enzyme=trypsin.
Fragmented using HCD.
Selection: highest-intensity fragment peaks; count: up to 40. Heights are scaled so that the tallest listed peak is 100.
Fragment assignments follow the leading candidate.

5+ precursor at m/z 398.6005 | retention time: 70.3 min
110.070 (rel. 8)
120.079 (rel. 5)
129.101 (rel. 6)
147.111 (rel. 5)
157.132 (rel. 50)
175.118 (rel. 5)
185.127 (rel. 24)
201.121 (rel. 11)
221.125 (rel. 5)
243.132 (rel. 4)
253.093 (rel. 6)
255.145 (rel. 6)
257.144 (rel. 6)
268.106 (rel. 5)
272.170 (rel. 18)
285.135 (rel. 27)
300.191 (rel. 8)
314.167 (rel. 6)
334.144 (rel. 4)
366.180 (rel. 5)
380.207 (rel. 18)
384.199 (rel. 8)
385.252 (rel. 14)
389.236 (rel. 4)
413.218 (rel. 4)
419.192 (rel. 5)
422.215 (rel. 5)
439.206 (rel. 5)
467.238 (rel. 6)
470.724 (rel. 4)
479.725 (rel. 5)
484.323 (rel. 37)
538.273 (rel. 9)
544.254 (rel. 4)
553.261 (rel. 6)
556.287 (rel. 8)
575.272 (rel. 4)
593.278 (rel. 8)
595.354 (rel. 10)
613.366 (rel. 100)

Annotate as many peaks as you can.
147.111 y1 +K, 593.278 y5, 422.215 y7 2+ +HI, 479.725 y8 2+ +D, 553.261 y9 2+ +F, 285.135 b2 +FH, 384.199 b3 +V, 243.132 b4 2+ +T, 556.287 b5 +A, 129.101 y1-H2O, 575.272 y5-H2O, 470.724 y8-H2O 2+, 544.254 y9-H2O 2+, 467.238 b4-H2O, 538.273 b5-H2O, 257.144 a2, 110.070 imm. H, 120.079 imm. F

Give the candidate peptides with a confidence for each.
FHVTALGGTFDHIHDGHK [firm, 99%]

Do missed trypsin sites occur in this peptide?
The peptide contains none.

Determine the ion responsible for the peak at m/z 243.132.
The identity of the m/z 243.132 peak is b4 2+: the first 4 residues (FHVT), charge 2+.

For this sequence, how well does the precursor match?
Against the calculated m/z of 398.6003, the error is +0.4 ppm.

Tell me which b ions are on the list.
b2, b3, b4 and b5.